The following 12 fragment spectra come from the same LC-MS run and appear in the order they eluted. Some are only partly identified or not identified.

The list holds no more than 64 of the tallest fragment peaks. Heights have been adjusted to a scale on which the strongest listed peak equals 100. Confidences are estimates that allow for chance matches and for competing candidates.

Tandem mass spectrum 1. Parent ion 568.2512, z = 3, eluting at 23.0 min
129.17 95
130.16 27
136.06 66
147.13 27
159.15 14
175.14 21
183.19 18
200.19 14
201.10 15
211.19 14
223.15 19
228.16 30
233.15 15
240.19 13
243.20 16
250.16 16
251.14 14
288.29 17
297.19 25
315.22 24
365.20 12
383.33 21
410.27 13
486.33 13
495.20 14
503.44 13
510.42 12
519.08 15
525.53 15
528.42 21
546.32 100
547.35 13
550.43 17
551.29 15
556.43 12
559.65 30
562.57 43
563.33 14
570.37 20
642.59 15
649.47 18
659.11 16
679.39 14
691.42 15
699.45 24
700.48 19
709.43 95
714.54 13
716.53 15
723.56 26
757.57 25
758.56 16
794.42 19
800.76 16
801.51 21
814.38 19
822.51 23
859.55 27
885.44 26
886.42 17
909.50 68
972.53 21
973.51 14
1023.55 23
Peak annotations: 175.14 [y1], 288.29 [y2], 679.39 [y5], 794.42 [y6], 757.57 [y12^2], 800.76 [y13^2], 1023.55 [b9], 136.06 [imm. Y]
Matches:
1) TSDNDC[Carbamidomethyl]SKDYVEIR picked at isotope +1 | 0.99
Molecular formula: C68H108N20O29S; Cleavages seen: 6 of 13; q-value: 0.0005; Neutral mass: 1701.732 Da (M+1 peak); Residues the ladder does not order: D3-K8, Y10-E12

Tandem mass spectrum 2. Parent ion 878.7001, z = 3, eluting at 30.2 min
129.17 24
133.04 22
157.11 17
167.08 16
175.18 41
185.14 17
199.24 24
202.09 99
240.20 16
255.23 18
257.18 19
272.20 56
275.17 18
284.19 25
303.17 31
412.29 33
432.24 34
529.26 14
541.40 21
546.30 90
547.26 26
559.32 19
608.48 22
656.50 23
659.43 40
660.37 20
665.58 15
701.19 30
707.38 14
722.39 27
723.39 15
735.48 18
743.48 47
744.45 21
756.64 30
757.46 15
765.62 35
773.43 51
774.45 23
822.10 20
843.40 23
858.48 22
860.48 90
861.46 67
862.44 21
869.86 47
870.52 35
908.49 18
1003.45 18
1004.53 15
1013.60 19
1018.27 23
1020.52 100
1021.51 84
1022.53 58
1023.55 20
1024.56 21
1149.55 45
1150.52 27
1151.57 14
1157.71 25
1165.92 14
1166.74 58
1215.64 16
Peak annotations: 175.18 [y1], 272.20 [y2], 432.24 [y3], 546.30 [y4], 659.43 [y5], 773.43 [y6], 860.48 [y7], 1020.52 [y8], 1149.55 [y9], 1165.92 [y19^2], 202.09 [b2], 303.17 [b3], 541.40 [b10^2], 157.11 [y1-18], 255.23 [y2-17], 529.26 [y4-17], 1003.45 [y8-17], 185.14 [b2-17], 275.17 [a3], 843.40 [y7-17 or b8-18], 1024.56 [b9 or y16^2], 547.26 [y4 13C], 660.37 [y5 13C], 774.45 [y6 13C], 1004.53 [y8-17 13C], 1150.52 [y9 13C]
Matches:
1) SNTPGEKFYGENC[Carbamidomethyl]EC[Carbamidomethyl]SNINC[Carbamidomethyl]PR picked at isotope +1 | 0.99
Molecular formula: C106H161N33O40S3; Cleavages seen: 12 of 21; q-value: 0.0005; Taxon: Exaiptasia diaphana; Neutral mass: 2633.078 Da (M+1 peak); Residues the ladder does not order: S1-N2, P4-G10, E11-C13

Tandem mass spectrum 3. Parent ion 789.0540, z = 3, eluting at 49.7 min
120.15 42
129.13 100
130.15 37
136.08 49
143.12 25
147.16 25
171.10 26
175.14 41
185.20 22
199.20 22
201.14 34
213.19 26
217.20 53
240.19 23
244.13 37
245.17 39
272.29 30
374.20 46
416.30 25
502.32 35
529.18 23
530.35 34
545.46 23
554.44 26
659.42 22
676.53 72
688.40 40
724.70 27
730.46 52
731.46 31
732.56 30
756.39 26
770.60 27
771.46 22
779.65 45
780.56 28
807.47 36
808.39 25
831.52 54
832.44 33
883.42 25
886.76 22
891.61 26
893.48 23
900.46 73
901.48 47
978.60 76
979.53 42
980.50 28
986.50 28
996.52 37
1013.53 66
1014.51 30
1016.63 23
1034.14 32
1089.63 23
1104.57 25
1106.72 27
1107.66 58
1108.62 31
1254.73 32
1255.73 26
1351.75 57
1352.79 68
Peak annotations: 175.14 [y1], 416.30 [y3], 530.35 [y4], 659.42 [y5], 730.46 [y6], 831.52 [y7], 978.60 [y8], 1107.66 [y9], 554.44 [y9^2], 1254.73 [y10], 1351.75 [y11], 676.53 [y11^2], 688.40 [b6], 900.46 [b8], 1013.53 [b9], 1089.63 [y9-18], 185.20 [b2-18], 883.42 [b8-17], 996.52 [b9-17], 120.15 [imm. F], 731.46 [y6 13C], 832.44 [y7 13C], 901.48 [b8 13C], 979.53 [y8 13C], 1014.51 [b9 13C], 1108.62 [y9 13C], 1255.73 [y10 13C]
Matches:
1) DSEKNNPDIPFEFTAENLKR picked at isotope +1 | 0.99
Molecular formula: C103H158N28O36; Cleavages seen: 12 of 19; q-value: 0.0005; Taxon: Exaiptasia diaphana; Neutral mass: 2364.140 Da (M+1 peak); Residues the ladder does not order: D1-N6, P7-D8, L18-K19

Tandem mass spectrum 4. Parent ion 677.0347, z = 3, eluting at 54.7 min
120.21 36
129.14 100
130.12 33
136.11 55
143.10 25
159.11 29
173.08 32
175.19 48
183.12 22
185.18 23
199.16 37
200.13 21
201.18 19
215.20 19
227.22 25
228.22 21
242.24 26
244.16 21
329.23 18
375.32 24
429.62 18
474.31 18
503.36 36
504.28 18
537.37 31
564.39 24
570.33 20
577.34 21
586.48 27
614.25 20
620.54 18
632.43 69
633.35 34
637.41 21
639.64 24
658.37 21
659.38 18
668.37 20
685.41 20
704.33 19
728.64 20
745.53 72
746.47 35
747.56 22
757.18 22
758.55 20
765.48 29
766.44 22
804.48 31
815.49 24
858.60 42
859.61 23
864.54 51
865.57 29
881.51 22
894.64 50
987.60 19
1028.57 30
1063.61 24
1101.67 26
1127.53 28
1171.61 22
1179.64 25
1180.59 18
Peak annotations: 175.19 [y1], 503.36 [y4], 632.43 [y5], 745.53 [y6], 858.60 [y7], 987.60 [y8], 1101.67 [y9], 758.55 [y12^2], 894.64 [y15^2], 639.64 [y16^3], 242.24 [b2], 1171.61 [b10], 586.48 [b10^2], 577.34 [b10-18^2], 815.49 [b7 or y13^2], 633.35 [y5 13C], 746.47 [y6 13C], 859.61 [y7 13C]
Matches:
1) LKGTNDE[Carbamidomethyl]LNELLESLKR | 0.35
2) LKGTND[Carbamidomethyl]ELNELLESLKR | 0.35
3) none of these | 0.30
The site of the modification is ambiguous.
Neutral mass: 2028.082 Da

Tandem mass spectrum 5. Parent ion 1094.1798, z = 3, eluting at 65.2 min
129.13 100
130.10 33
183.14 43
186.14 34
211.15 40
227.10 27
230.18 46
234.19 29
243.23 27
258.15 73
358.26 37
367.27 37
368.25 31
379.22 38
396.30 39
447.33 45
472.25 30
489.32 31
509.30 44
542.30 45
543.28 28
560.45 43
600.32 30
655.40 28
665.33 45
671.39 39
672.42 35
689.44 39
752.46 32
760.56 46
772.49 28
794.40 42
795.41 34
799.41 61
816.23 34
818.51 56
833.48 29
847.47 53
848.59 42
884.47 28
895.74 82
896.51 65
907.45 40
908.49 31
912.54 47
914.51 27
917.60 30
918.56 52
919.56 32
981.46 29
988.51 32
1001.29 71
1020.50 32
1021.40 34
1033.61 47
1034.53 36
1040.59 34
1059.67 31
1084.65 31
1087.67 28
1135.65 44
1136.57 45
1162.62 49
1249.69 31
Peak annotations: 447.33 [y4], 560.45 [y5], 689.44 [y6], 760.56 [y7], 847.47 [y8], 918.56 [y9], 1033.61 [y10], 1162.62 [y11], 243.23 [b2], 358.26 [b3], 600.32 [b5], 671.39 [b6], 799.41 [b7], 912.54 [b8], 1040.59 [b9], 816.23 [b14^2], 907.45 [b24^3], 129.13 [y1-18], 884.47 [a8], 1087.67 [prec-18^3], 919.56 [y9 13C], 1034.53 [y10 13C]
Matches:
1) KNDLEAQLKEMSDQLEDEEDASAELSNVK picked at isotope +2 | 0.98
Molecular formula: C134H220N36O57S; Cleavages seen: 16 of 28; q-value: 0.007; Neutral mass: 3279.518 Da (M+2 peak); Residues the ladder does not order: K1-N2, L4-E5, E10-Q14, L15-E18, S26-K29

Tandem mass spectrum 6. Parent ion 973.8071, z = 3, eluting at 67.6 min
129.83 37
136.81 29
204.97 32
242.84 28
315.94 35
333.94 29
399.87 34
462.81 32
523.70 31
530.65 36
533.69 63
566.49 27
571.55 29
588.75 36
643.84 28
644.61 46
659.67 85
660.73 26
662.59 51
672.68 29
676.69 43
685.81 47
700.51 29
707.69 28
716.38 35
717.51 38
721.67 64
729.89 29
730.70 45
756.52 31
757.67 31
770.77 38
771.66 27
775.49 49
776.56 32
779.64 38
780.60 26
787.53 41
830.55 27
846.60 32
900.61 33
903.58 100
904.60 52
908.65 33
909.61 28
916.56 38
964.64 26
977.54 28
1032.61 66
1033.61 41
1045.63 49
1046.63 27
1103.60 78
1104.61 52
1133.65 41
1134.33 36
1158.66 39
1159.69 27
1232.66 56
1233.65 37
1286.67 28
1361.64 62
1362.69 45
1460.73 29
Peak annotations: 662.59 [y6], 775.49 [y7], 846.60 [y8], 903.58 [y9], 1032.61 [y10], 1103.60 [y11], 1232.66 [y12], 1361.64 [y13], 1460.73 [y14], 787.53 [b6], 916.56 [b7], 1045.63 [b8], 1158.66 [b9], 1286.67 [b10], 643.84 [b10^2], 729.89 [b12^2], 779.64 [b13^2], 908.65 [b15^2], 672.68 [y13-18^2 or b17^3], 776.56 [y7 13C], 904.60 [y9 13C], 1033.61 [y10 13C], 1046.63 [b8 13C], 1104.61 [y11 13C], 1159.69 [b9 13C], 1233.65 [y12 13C], 1362.69 [y13 13C]
Matches:
1) RLEMEKEELQTAVEEAEGALEAEEGK picked at isotope +1 | 0.99
Molecular formula: C121H200N32O49S; Cleavages seen: 14 of 25; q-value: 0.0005; Neutral mass: 2918.399 Da (M+1 peak); Residues the ladder does not order: R1-K6, T11-A12, E21-K26

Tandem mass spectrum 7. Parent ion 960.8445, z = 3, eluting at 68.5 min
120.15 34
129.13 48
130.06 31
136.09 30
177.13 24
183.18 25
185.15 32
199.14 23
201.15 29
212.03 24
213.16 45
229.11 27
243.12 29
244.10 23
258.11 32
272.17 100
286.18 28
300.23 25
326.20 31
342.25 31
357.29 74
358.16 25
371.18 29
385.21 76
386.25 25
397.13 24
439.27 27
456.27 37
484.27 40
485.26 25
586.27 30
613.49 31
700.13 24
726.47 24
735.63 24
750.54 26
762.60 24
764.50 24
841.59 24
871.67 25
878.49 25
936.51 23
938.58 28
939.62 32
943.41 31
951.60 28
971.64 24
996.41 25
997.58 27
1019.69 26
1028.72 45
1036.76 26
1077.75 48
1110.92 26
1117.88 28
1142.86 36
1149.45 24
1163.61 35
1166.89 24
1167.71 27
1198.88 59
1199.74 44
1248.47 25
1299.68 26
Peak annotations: 586.27 [y5], 878.49 [y15^2], 1077.75 [y19^2], 1198.88 [y21^2], 1248.47 [y22^2], 272.17 [b3], 385.21 [b4], 484.27 [b5], 726.47 [b7], 939.62 [b9], 996.41 [b10], 129.13 [a2 or y1-18], 243.12 [y2-17 or b5^2], 386.25 [b4 13C]
Matches:
1) VGDIVIEVNGQNVETLTHM[Oxidation]EVVNLIK picked at isotope +1 | 0.75
2) VGDIVIEVN[Deamidated]GQNVETLTHM[Oxidation]EVVNLIK | 0.05
3) none of these | 0.20
The 1 Da shift has two readings: isotope or deamidation.
Taxon: Exaiptasia diaphana; Neutral mass: 2879.512 Da (M+1 peak)

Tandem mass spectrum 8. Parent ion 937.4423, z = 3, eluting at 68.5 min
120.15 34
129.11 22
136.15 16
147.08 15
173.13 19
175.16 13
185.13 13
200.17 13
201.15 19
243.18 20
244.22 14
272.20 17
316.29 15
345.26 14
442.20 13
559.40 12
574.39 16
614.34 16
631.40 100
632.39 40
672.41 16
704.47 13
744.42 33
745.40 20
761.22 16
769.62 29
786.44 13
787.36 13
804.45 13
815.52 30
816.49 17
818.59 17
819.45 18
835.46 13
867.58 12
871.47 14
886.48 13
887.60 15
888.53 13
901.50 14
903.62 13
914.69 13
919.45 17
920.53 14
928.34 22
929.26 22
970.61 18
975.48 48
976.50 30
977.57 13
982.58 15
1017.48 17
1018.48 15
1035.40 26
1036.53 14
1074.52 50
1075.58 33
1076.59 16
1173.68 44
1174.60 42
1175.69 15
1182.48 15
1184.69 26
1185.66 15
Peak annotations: 175.16 [y1], 631.40 [y6], 744.42 [y7], 815.52 [y8], 975.48 [y9], 1074.52 [y10], 1173.68 [y11], 201.15 [b2], 1035.40 [b10], 1182.48 [b11], 819.45 [b15^2], 614.34 [y6-17], 442.20 [b5-18], 1017.48 [b10-18], 173.13 [a2], 120.15 [imm. F], 632.39 [y6 13C], 745.40 [y7 13C], 816.49 [y8 13C], 976.50 [y9 13C], 1036.53 [b10 13C], 1075.58 [y10 13C]
Matches:
1) SLGDSDSC[Carbamidomethyl]NVFLN[Deamidated]QVVVC[Carbamidomethyl]ALPSNASR | 0.65
2) SLGDSDSC[Carbamidomethyl]NVFLNQ[Deamidated]VVVC[Carbamidomethyl]ALPSNASR | 0.15
3) SLGDSDSC[Carbamidomethyl]NVFLNQVVVC[Carbamidomethyl]ALPSNASR picked at isotope +1 | 0.05
4) none of these | 0.15
The 1 Da shift has two readings: isotope or deamidation.
Taxon: Exaiptasia diaphana; Neutral mass: 2809.305 Da

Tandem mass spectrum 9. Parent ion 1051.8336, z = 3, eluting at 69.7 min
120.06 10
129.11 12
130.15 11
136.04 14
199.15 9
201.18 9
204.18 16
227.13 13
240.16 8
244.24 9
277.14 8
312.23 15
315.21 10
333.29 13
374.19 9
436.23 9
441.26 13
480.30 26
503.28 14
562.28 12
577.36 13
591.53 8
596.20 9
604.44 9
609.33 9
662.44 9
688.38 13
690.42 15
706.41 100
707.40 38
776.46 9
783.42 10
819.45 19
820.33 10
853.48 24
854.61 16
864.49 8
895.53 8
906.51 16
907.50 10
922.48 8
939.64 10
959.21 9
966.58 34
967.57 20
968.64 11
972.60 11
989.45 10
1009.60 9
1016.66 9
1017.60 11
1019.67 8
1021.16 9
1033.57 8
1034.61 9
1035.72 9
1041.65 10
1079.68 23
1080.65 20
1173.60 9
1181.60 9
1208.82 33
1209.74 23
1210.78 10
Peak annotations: 204.18 [y2], 333.29 [y3], 480.30 [y4], 609.33 [y5], 706.41 [y6], 819.45 [y7], 906.51 [y8], 1034.61 [y9], 1181.60 [y10], 591.53 [y10^2], 577.36 [b5], 690.42 [b6], 853.48 [b7], 966.58 [b8], 1079.68 [b9], 1208.82 [b10], 129.11 [y1-18], 315.21 [y3-18], 688.38 [y6-18], 120.06 [imm. F], 136.04 [imm. Y], 707.40 [y6 13C], 820.33 [y7 13C], 854.61 [b7 13C], 907.50 [y8 13C], 967.57 [b8 13C], 1080.65 [b9 13C], 1209.74 [b10 13C]
Matches:
1) KGYEVLYLIEPVDEYC[Carbamidomethyl]M[Oxidation]QSLPEFEGK picked at isotope +1 | 0.99
Molecular formula: C143H214N30O46S2; Cleavages seen: 15 of 25; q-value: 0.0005; Taxon: Exaiptasia diaphana; Neutral mass: 3152.479 Da (M+1 peak); Residues the ladder does not order: K1-V5, P11-C16, G25-K26

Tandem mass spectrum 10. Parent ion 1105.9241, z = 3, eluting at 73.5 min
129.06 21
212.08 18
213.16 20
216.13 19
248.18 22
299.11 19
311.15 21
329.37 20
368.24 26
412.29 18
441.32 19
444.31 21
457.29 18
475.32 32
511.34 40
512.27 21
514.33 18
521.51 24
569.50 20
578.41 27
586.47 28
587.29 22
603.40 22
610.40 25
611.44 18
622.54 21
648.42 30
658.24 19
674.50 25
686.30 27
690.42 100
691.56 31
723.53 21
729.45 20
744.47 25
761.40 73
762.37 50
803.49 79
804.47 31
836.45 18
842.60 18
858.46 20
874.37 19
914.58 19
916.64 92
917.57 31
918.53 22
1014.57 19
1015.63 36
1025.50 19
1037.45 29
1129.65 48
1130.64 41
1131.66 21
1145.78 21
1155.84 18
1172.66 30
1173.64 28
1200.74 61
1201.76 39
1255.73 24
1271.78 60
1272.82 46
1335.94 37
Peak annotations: 248.18 [y2], 475.32 [y4], 603.40 [y5], 690.42 [y6], 803.49 [y7], 1015.63 [y9], 1129.65 [y10], 1200.74 [y11], 1271.78 [y12], 648.42 [b6], 761.40 [b7], 858.46 [b8], 129.06 [y1-18], 457.29 [y4-18], 744.47 [b7-17], 1255.73 [b12-17], 916.64 [y8 or y17^2], 691.56 [y6 13C], 804.47 [y7 13C], 1130.64 [y10 13C], 1201.76 [y11 13C], 1272.82 [y12 13C]
Matches:
1) SGNKFNLPN[Deamidated]SLVVLTESNEAANVLLSQQVTK | 0.45
2) SGNKFNLPNSLVVLTESNEAANVLLSQQVTK picked at isotope +1 | 0.30
3) SGN[Deamidated]KFNLPNSLVVLTESNEAANVLLSQQVTK | 0.05
4) none of these | 0.20
The 1 Da shift has two readings: isotope or deamidation.
Neutral mass: 3314.750 Da

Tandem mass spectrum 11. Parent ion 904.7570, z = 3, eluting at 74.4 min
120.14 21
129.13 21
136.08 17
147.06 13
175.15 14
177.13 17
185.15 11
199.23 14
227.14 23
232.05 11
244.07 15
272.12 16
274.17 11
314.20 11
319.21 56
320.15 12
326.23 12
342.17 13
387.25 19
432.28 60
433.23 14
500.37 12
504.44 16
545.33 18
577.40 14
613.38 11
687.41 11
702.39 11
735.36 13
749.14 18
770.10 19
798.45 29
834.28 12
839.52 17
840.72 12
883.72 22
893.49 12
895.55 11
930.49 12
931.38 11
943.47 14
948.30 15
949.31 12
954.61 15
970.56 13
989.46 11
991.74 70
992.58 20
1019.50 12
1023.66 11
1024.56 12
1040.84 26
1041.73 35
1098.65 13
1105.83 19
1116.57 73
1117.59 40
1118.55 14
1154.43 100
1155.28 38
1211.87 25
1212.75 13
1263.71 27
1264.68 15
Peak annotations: 175.15 [y1], 577.40 [y5], 839.52 [y7], 954.61 [y8], 834.28 [y15^2], 883.72 [y16^2], 948.30 [y17^2], 991.74 [y18^2], 1105.83 [y20^2], 272.12 [b2-18], 1154.43 [y10 or y21^2], 1211.87 [y22^2 or y11], 120.14 [imm. F], 136.08 [imm. Y]
Matches:
1) EC[Carbamidomethyl]DPEVSEVLRDAGAEDYVALFAR picked at isotope +1 | 0.99
Molecular formula: C116H179N31O42S; Cleavages seen: 9 of 23; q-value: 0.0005; Neutral mass: 2711.249 Da (M+1 peak); Residues the ladder does not order: E1-P4, E5-V6, L10-E16, Y18-V19, A20-A23

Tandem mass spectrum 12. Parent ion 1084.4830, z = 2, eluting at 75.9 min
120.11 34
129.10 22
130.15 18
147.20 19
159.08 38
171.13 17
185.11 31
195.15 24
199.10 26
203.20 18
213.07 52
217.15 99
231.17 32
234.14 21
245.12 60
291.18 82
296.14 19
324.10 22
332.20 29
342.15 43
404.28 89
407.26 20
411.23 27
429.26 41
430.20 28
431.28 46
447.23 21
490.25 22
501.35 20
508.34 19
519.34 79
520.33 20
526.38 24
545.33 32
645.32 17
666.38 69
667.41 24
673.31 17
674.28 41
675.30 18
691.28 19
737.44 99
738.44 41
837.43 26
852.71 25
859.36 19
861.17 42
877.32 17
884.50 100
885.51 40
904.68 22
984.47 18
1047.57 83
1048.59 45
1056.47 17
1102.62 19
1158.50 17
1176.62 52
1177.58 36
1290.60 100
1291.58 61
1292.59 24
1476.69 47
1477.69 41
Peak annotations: 147.20 [y1], 234.14 [y2], 291.18 [y3], 404.28 [y4], 519.34 [y5], 666.38 [y6], 737.44 [y7], 884.50 [y8], 1047.57 [y9], 1176.62 [y10], 1290.60 [y11], 1476.69 [y12], 861.17 [y14^2], 904.68 [y15^2], 231.17 [b2], 447.23 [b4], 691.28 [b6], 877.32 [b7], 129.10 [y1-18], 217.15 [y2-17], 501.35 [y5-18], 1158.50 [y10-18], 213.07 [b2-18], 342.15 [b3-18], 429.26 [b4-18], 526.38 [b5-18], 673.31 [b6-18], 859.36 [b7-18], 203.20 [a2], 332.20 [a3], 120.11 [imm. F], 159.08 [imm. W], 520.33 [y5 13C], 667.41 [y6 13C], 738.44 [y7 13C], 885.51 [y8 13C], 1048.59 [y9 13C], 1177.58 [y10 13C], 1291.58 [y11 13C], 1477.69 [y12 13C]
Matches:
1) ETESPFWNEYFAFDIGSK picked at isotope +1 | 0.90
2) ETESPFWN[Deamidated]EYFAFDIGSK | 0.05
The 1 Da shift has two readings: isotope or deamidation.
Molecular formula: C102H135N21O32; Cleavages seen: 15 of 17; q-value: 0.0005; Neutral mass: 2166.951 Da (M+1 peak); Residues the ladder does not order: E1-T2, P5-F6

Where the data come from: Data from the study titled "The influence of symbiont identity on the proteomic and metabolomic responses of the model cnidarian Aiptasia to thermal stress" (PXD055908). Sample: Exaiptasia diaphana. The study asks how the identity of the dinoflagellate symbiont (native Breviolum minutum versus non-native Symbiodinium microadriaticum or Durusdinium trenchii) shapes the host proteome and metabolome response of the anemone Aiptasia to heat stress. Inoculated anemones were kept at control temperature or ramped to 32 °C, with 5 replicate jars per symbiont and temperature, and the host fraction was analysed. Host fraction separated from symbionts by centrifugation, freeze-dried; proteins from metabolite-extraction pellet by filter-aided prep (SDC, reduction, alkylation, trypsin), C18 desalting; nanoLC C18 gradient, Orbitrap Fusion Lumos DDA top-20 HCD, ion-trap MS2. Recorded for this sample: material: host tissue fraction (symbionts removed). Protease used: trypsin. Instrument and fragmentation method: Orbitrap Fusion Lumos, HCD. Fragment m/z values are accurate only to about 0.5.